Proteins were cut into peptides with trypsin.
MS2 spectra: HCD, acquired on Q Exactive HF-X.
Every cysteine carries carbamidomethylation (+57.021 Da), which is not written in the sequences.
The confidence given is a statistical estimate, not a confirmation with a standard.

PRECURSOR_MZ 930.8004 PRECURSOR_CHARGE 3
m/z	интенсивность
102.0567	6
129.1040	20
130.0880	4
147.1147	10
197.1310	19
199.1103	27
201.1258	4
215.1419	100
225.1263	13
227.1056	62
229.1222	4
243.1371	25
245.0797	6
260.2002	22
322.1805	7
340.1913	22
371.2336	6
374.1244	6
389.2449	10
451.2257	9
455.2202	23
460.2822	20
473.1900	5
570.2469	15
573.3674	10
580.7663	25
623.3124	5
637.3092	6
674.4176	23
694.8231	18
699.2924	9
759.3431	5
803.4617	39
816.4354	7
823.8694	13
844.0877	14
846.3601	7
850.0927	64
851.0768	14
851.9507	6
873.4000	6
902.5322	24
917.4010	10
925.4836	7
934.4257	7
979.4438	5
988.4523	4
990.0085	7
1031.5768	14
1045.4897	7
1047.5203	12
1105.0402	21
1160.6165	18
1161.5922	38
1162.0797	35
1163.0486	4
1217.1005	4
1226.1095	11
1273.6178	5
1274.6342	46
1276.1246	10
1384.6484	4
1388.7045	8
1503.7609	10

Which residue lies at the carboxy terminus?
That is lysine (K).

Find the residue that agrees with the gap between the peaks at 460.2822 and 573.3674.
gap=113.0852; residue=leucine or isoleucine (L/I); residue mass=113.0841

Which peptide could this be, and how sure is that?
#1 ELPELDDEFAKDIDEEVETLAELK: 99%

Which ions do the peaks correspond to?
102.0567 [a(1)]; 129.1040 [y(1)-H2O]; 130.0880 [y(1)-NH3]; 147.1147 [y(1)]; 199.1103 [PE-CO internal]; 201.1258 [LD-CO internal]; 215.1419 [a(2)]; 225.1263 [b(2)-H2O]; 227.1056 [PE internal]; 229.1222 [LD internal]; 243.1371 [b(2)]; 245.0797 [DE internal]; 260.2002 [y(2)]; 322.1805 [b(3)-H2O]; 340.1913 [b(3)]; 371.2336 [y(3)-H2O]; 374.1244 [DEE internal]; 389.2449 [y(3)]; 451.2257 [b(4)-H2O]; 455.2202 [PELD internal]; 460.2822 [y(4)]; 570.2469 [PELDD internal]; 573.3674 [y(5)]; 674.4176 [y(6)]; 699.2924 [PELDDE internal]; 803.4617 [y(7)]; 816.4354 [y(14)²⁺]; 850.0927 [y(22)³⁺]; 851.9507 [y(15)²⁺]; 902.5322 [y(8)]; 925.4836 [y(16)²⁺]; 990.0085 [y(17)²⁺]; 1031.5768 [y(9)]; 1047.5203 [y(18)²⁺]; 1105.0402 [y(19)²⁺]; 1160.6165 [y(10)]; 1217.1005 [y(21)-H2O²⁺]; 1226.1095 [y(21)²⁺]; 1274.6342 [y(22)²⁺]; 1384.6484 [b(12)-H2O]; 1503.7609 [y(13)]